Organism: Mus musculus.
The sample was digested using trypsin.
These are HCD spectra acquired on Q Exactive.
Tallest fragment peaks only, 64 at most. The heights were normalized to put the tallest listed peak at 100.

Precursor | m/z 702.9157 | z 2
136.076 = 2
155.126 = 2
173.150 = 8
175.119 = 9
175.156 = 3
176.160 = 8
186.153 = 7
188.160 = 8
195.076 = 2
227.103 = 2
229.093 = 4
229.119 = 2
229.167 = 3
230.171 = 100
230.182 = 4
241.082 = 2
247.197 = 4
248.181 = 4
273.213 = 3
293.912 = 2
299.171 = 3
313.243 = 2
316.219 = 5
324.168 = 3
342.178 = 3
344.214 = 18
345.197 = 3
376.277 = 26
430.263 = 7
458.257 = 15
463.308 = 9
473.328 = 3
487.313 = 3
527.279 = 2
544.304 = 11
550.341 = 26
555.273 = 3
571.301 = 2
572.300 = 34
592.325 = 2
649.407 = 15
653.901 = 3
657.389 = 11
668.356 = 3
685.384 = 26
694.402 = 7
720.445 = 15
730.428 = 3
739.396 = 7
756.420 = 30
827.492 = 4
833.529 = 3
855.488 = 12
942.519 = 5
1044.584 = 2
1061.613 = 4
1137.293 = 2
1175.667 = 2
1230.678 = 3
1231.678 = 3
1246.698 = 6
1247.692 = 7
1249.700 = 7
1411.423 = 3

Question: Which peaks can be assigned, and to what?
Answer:
376.277,y1+ +K(tmt)
463.308,y2+ +S
550.341,y3+ +S
649.407,y4+ +V
720.445,y5+ +A
833.529,y6+ +L
1061.613,y8+ +NN
344.214,b1+ +(tmt)-N
458.257,b2+ +N
572.300,b3+ +N
685.384,b4+ +L
756.420,b5+ +A
855.488,b6+ +V
942.519,b7+ +S
1044.584,y8-NH3+
555.273,b3-NH3+
668.356,b4-NH3+
739.396,b5-NH3+
316.219,a1+
430.263,a2+
544.304,a3+
657.389,a4+
827.492,a6+
694.402,precursor-NH3++
229.093,internal NN
299.171,internal NLA
342.178,internal NNL
230.171,tag ion

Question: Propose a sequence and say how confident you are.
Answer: (tmt)-NNNLAVSSK(tmt)
Assignment confidence: near certain

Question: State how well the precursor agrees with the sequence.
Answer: Referenced to the computed m/z of 702.9142, the error is +2.2 ppm.

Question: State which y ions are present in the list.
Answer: y1, y2, y3, y4, y5, y6 and y8.